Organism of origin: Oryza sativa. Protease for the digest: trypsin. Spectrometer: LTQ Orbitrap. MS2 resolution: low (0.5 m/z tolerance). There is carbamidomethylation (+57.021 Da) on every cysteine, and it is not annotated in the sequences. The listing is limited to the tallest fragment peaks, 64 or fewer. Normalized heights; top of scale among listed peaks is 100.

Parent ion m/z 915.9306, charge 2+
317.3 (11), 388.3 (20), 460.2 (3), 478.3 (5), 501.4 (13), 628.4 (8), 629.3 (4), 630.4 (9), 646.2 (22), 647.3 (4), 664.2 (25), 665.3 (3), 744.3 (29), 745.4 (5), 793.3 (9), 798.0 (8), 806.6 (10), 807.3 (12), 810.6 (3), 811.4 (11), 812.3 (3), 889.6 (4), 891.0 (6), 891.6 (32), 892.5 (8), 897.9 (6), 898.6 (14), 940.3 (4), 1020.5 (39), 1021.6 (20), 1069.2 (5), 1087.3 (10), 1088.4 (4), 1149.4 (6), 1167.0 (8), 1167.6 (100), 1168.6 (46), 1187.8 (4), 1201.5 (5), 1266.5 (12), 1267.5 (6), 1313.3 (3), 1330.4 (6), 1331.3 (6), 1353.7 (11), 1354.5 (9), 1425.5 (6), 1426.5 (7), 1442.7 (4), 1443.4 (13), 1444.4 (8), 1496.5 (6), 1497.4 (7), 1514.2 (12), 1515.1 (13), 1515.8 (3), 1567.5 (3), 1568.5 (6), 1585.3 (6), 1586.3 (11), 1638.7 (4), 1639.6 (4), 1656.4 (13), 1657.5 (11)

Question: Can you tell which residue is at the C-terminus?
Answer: R, that is, arginine.

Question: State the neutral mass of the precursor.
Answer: The m/z less the proton mass (1.00728), all multiplied by 2, is 1829.847 Da.

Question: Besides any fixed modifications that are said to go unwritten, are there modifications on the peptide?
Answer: None to report.

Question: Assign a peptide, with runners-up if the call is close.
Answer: {"AFSGDSVFEFNEIAAAR": 0.99}

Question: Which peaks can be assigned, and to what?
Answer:
| m/z | ion |
|---|---|
| 317.3 | y3 |
| 388.3 | y4 |
| 460.2 | b5-18 |
| 478.3 | b5 |
| 501.4 | y5 |
| 630.4 | y6 |
| 646.2 | b7-18 |
| 647.3 | b7-18+i |
| 664.2 | b7 |
| 665.3 | b7+i |
| 744.3 | y7 |
| 745.4 | y7+i |
| 793.3 | b8-18 |
| 807.3 | y15^2 |
| 811.4 | b8 |
| 812.3 | b8+i |
| 891.6 | y8 |
| 892.5 | y8+i |
| 940.3 | b9 |
| 1020.5 | y9 |
| 1021.6 | y9+i |
| 1087.3 | b10 |
| 1088.4 | b10+i |
| 1149.4 | y10-18 |
| 1167.6 | y10 |
| 1168.6 | y10+i |
| 1201.5 | b11 |
| 1266.5 | y11 |
| 1267.5 | y11+i |
| 1330.4 | b12 |
| 1331.3 | b12+i |
| 1353.7 | y12 |
| 1354.5 | y12+i |
| 1426.5 | b13-17 |
| 1443.4 | b13 |
| 1444.4 | b13+i |
| 1638.7 | b16-18 |

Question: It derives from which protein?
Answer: Metalloenzyme superfamily protein, expressed (LOC_Os12g35040, Q2QPB6), residues 402 to 418.